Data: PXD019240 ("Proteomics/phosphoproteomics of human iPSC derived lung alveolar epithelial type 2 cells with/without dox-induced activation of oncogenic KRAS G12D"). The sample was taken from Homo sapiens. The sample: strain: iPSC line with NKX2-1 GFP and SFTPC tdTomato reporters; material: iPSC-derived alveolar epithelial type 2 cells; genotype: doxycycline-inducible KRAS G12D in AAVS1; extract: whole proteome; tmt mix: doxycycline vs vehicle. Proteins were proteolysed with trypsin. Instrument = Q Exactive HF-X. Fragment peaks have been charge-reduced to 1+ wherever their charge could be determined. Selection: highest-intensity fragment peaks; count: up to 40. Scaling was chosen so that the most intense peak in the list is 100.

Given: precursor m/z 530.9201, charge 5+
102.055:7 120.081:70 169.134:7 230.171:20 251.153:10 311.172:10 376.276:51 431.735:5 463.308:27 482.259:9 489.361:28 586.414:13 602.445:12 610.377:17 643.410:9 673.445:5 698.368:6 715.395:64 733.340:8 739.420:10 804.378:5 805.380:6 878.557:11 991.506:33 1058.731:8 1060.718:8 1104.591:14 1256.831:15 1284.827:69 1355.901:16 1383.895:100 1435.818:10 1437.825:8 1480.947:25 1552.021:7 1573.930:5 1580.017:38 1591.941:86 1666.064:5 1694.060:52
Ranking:
#1 [TMT6plex]-K[TMT6plex]K[TMT6plex]NPEVPVNFAEFSK[TMT6plex], probability 0.99
Mods: a TMT 6/10/11-plex tag on the N-terminus, a TMT 6/10/11-plex tag on K1, a TMT 6/10/11-plex tag on K2 and a TMT 6/10/11-plex tag on K15; Chemical formula: C112[13C]16H204N24[15N]4O31; Calculated monoisotopic mass: 2649.5665 Da; Backbone bonds with an ion: 10 of 14; Organism: Homo sapiens; Order not fixed by the main ion series: K1-N3, P4-E5, F10-A11
Assigned peaks: 102.055 -> imm E; 120.081 -> imm F; 230.171 -> cleaved tag; 311.172 -> PVN internal; 376.276 -> y(1); 463.308 -> y(2); 610.377 -> y(3); 739.420 -> y(4); 1058.731 -> b(3); 1256.831 -> a(5); 1284.827 -> b(5); 1355.901 -> a(6); 1383.895 -> b(6); 1480.947 -> b(7); 1552.021 -> a(8); 1580.017 -> b(8); 1666.064 -> a(9); 1694.060 -> b(9)